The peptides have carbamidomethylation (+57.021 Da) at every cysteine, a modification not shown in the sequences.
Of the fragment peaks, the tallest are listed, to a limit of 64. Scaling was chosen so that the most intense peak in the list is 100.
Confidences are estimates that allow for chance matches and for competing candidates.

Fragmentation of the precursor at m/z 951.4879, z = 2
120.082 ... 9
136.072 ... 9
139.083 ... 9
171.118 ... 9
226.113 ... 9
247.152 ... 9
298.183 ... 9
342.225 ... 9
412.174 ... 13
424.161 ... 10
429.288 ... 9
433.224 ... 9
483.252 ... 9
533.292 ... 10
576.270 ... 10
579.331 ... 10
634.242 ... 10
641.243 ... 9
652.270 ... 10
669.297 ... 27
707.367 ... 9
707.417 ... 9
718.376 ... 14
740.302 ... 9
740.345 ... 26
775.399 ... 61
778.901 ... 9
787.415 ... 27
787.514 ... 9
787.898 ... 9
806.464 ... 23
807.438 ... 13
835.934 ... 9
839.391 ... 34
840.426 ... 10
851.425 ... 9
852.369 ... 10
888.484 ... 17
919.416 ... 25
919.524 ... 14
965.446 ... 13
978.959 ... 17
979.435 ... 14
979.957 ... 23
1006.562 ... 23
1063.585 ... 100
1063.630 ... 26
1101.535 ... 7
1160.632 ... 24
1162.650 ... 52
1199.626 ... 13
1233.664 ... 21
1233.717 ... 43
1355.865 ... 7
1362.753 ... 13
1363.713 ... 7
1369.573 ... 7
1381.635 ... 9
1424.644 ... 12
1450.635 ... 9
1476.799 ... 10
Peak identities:
y_4 579.331
y_6 +VQ 806.464
y_7 +I 919.524
y_8 +S 1006.562
y_9 +G 1063.585
y_10 +V 1162.650
y_11 +A 1233.717
y_12 +E 1362.753
y_13 +N 1476.799
y_14++ +P 787.415
b_6 669.297
b_8 +AV 839.391
y_14-NH3++ 778.901
y_15-NH3++ 835.934
b_6-NH3 652.270
b_10-H2O 965.446
Hits:
* VDNPNEAVGSIVQQYLR - 99%
PTMs: none; Chemical formula: C82H132N24O28; Mass error: -1.6 ppm

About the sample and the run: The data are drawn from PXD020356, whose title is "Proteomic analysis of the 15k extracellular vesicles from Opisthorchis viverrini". Taxonomy: Opisthorchis viverrini. Experimental condition: material: extracellular vesicles pelleting at 15,000 g (microvesicles); extract: EV cargo (luminal) proteins. The proteins underwent trypsin digestion. Recorded on TripleTOF 6600.